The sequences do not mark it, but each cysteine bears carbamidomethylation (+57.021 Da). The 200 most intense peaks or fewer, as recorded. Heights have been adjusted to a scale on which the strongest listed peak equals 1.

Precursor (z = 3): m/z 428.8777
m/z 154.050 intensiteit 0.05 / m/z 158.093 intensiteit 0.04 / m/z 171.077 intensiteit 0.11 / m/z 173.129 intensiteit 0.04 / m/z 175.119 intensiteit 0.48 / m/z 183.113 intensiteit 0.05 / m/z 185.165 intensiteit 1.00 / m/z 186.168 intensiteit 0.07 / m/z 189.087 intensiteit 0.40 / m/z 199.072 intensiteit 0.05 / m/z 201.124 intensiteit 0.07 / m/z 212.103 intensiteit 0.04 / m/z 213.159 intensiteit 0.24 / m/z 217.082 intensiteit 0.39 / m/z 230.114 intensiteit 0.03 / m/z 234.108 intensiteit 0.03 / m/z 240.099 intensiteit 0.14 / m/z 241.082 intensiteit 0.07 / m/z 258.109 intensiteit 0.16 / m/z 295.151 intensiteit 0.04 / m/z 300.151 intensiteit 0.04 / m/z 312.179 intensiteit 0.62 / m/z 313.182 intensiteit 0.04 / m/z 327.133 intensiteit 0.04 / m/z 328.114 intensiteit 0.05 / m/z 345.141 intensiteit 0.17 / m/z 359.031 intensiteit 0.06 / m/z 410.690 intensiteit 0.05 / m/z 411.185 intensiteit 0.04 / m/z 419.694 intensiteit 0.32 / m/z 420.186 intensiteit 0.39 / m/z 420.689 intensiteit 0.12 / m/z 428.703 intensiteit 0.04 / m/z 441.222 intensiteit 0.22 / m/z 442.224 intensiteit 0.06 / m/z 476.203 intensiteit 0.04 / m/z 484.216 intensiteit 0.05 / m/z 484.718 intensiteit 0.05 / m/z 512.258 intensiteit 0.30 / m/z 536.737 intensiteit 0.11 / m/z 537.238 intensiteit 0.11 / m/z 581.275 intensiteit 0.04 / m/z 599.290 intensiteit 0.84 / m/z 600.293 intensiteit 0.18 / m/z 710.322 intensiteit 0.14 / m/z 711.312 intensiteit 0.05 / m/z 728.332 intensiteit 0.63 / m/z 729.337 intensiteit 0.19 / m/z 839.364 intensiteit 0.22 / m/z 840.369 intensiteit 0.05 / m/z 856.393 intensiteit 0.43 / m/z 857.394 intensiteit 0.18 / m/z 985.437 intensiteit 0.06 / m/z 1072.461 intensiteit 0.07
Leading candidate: VLSEQESAEHR - high
Modified residues: none; Formula: C52H85N17O21; Intensity explained: 94%; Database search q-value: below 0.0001; Taxon: Pseudomonas aeruginosa; Observed mass: 1283.611 Da; Residues whose order the peaks leave open: V1-L2
What each peak is: 175.119 y1, 312.179 y2, 441.222 y3, 512.258 y4, 599.290 y5, 300.151 y5++, 728.332 y6, 856.393 y7, 985.437 y8, 1072.461 y9, 536.737 y9++, 213.159 b2, 158.093 y1-NH3, 295.151 y2-NH3, 581.275 y5-H2O, 710.322 y6-H2O, 711.312 y6-NH3, 839.364 y7-NH3, 419.694 y7-H2O++, 420.186 y7-NH3++, 484.216 y8-H2O++, 185.165 a2, 173.129 int LS-CO, 183.113 int LS-H2O, 189.087 int SE-CO, 199.072 int SE-H2O, 201.124 int LS, 217.082 int SE, 230.114 int EQ-CO, 240.099 int EQ-H2O, 258.109 int EQ, 327.133 int SEQ-H2O, 345.141 int SEQ, 186.168 a2 iso1, 313.182 y2 iso1, 420.689 y7-NH3++ iso1, 442.224 y3 iso1, 484.718 y8-H2O++ iso1, 537.238 y9++ iso1, 600.293 y5 iso1, 729.337 y6 iso1, 840.369 y7-NH3 iso1, 857.394 y7 iso1

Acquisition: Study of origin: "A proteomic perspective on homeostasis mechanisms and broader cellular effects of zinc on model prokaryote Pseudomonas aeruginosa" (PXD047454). The biological source of the sample is Pseudomonas aeruginosa PAO1. Sample conditions: material: cells; medium: M9 minimal medium; time: 16 h (mid-log phase). Proteins were proteolysed with trypsin. The instrument in this experiment was Q Exactive.